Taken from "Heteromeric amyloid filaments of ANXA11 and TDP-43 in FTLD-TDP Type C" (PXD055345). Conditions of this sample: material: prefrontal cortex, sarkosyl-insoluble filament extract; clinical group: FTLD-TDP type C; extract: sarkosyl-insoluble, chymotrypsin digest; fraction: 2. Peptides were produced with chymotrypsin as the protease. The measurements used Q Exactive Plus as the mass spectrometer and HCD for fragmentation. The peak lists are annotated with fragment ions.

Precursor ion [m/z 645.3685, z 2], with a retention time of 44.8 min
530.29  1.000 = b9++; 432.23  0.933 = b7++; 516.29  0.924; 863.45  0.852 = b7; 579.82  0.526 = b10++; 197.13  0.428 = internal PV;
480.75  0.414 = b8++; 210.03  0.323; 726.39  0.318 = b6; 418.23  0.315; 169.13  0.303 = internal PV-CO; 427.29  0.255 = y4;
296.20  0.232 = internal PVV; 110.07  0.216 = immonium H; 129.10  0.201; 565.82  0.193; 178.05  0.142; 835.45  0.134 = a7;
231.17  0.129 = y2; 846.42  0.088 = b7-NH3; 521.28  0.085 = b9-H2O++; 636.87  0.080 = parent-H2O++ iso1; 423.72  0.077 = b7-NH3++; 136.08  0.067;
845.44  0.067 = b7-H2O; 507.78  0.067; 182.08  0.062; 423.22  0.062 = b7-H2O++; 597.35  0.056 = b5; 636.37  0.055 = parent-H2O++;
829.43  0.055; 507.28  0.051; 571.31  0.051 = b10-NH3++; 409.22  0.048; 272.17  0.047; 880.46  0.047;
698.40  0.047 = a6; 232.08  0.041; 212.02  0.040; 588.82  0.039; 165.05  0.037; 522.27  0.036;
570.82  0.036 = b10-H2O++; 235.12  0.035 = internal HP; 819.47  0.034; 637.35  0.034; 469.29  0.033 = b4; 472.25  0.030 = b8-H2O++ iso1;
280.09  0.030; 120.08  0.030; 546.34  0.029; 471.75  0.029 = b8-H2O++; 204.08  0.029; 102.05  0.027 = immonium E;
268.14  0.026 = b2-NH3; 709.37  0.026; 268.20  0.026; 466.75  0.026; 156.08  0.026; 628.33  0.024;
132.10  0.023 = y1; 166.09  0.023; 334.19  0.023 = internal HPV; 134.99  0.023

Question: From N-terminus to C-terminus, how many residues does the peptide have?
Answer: 11 residues in total.

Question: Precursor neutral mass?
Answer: 1288.722 Da, the result of (m/z minus 1.00728) times 2.

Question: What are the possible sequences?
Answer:
* QRAIQEHPVVL	99%